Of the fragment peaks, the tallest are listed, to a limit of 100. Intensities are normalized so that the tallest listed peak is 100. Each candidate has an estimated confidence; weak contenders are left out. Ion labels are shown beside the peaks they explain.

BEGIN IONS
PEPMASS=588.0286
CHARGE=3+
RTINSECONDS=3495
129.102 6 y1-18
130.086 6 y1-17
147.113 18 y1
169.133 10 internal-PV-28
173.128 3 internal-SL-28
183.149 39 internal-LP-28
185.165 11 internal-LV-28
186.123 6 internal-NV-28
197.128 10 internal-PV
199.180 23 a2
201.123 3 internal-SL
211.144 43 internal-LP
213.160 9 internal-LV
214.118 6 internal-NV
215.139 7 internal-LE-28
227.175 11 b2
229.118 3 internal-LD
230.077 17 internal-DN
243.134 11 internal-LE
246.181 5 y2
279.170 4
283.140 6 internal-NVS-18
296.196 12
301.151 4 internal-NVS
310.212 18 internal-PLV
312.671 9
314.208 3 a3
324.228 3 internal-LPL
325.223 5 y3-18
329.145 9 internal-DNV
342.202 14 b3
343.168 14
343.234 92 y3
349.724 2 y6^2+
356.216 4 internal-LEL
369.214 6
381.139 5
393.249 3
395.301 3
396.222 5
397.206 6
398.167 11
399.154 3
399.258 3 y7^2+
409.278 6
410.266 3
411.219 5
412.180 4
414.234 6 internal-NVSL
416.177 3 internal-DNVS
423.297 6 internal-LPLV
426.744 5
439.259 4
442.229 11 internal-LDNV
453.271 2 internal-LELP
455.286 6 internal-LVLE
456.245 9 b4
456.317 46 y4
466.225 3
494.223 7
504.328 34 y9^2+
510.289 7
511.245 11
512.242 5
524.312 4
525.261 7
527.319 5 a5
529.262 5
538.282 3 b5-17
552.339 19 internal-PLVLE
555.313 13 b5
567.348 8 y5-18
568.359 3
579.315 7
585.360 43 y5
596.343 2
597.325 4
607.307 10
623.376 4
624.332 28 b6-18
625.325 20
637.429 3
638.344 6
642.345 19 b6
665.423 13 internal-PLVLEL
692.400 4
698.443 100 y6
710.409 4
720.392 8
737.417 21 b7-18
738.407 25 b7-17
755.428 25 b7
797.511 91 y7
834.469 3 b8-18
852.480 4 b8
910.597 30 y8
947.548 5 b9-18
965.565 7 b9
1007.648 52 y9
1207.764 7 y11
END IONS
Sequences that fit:
* ILDNVSLPLVLELPVK (prob. 99%)
Mods: none
Calculated monoisotopic mass: 1761.0652 Da
Error: -0.7 ppm
Share of listed intensity explained: 82%
Protein: Ubiquitin carboxyl-terminal hydrolase 38 (USP38, Q8NB14)
Position in protein: 780-795
Species: Homo sapiens
Measured neutral mass: 1761.064 Da
Residues whose order the peaks leave open: none

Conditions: Species: Homo sapiens. The enzyme used for digestion was trypsin. Fragmented by HCD.